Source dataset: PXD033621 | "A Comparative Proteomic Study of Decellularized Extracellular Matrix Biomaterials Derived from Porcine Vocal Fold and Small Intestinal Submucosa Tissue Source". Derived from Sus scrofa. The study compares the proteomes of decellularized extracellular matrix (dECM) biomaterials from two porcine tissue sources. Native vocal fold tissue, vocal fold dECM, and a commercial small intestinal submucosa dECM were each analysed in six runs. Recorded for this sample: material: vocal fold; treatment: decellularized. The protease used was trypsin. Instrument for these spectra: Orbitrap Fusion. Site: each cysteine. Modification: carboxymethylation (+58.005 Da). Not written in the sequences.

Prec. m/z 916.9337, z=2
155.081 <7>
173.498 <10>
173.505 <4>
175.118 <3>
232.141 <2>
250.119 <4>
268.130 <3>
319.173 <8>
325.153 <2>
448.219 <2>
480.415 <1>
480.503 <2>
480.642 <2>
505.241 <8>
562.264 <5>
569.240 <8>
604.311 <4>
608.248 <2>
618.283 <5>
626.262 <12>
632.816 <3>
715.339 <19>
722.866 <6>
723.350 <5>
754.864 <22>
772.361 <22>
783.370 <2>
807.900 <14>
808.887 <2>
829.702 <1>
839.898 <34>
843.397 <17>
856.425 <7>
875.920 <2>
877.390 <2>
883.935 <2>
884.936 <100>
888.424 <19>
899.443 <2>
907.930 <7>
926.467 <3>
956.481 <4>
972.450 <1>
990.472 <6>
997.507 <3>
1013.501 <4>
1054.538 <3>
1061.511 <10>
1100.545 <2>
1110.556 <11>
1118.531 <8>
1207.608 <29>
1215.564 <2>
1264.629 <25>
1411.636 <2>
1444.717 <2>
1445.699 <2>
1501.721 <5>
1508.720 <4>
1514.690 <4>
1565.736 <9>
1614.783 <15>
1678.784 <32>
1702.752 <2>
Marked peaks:
- y1+ +R, 175.118
- y2+ +G, 232.141
- y3+ +S, 319.173
- y4+ +E, 448.219
- y5+ +G, 505.241
- y6+ +P(ox), 618.283
- y7+ +P, 715.339
- y8+ +G, 772.361
- y9+ +A, 843.397
- y10+ +L, 956.481
- y11+ +G, 1013.501
- y12+ +P, 1110.556
- y13+ +P, 1207.608
- y13++, 604.311
- y14+ +G, 1264.629
- y14++, 632.816
- y16+ +PM(ox), 1508.720
- y16++, 754.864
- y17+ +G, 1565.736
- y17++, 783.370
- y18+ +P(ox), 1678.784
- y18++, 839.898
- y19++ +P, 888.424
- b2+ +GP, 155.081
- b3+ +P(ox), 268.130
- b4+ +G, 325.153
- b6+ +PM(ox), 569.240
- b7+ +G, 626.262
- b10+ +PPG, 877.390
- b11+ +L, 990.472
- b12+ +A, 1061.511
- b13+ +G, 1118.531
- b17+, 1514.690
- y16-CH4SO+, 1444.717
- y16-CH4SO++, 722.866
- y18-CH4SO+, 1614.783
- y18-CH4SO++, 807.900
- y19-CH4SO++, 856.425
- b3-H2O+, 250.119
- b7-CH4SO+, 562.264
- b7-H2O+, 608.248
- b12-CH4SO+, 997.507
- b13-CH4SO+, 1054.538
- precursor-CH4SO++, 884.936
- precursor-H2O++, 907.930
Best candidate: GPP(ox)GPM(ox)GPPGLAGPP(ox)GESGR
How sure: 65%
Alternative assignments: GPP(ox)GP(ox)MGPPGLAGPP(ox)GESGR (prob. 25%)
The peaks do not settle the modification site.
Organism: Sus scrofa
Measured neutral mass: 1831.853 Da